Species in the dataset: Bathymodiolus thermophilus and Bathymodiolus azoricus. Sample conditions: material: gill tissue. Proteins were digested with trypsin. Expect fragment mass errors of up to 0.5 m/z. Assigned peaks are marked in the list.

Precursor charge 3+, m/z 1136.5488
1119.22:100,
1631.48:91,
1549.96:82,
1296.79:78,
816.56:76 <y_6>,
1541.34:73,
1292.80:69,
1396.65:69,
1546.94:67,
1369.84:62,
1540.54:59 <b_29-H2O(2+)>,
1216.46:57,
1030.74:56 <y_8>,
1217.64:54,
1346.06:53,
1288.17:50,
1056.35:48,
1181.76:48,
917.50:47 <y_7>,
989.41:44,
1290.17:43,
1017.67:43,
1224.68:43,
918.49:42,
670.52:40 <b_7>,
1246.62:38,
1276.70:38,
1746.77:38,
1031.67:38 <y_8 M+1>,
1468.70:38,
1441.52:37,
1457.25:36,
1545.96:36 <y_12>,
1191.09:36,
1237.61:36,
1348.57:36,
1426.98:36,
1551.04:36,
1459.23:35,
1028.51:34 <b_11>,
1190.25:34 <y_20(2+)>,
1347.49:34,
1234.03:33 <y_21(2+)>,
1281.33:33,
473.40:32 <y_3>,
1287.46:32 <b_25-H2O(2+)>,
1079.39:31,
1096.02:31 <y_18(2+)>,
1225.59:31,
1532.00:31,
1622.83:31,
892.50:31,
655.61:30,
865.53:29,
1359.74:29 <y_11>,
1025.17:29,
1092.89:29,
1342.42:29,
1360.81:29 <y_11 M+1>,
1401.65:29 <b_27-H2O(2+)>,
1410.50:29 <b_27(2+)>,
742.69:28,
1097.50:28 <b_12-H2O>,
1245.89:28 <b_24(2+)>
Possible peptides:
* EEVAAAVAAESSTGTWTTVWTDLLTDLDYYK with an M+1 precursor (confidence 90%)
Molecular formula: C153H228N34O54; Bond coverage: 11 of 30; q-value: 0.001; Measured neutral mass: 3406.625 Da (M+1 peak); Order not shown by the fragments: E1-V7, A8-E10, S12-T13, G14-V19, T21-L23, D26-L27, Y29-K31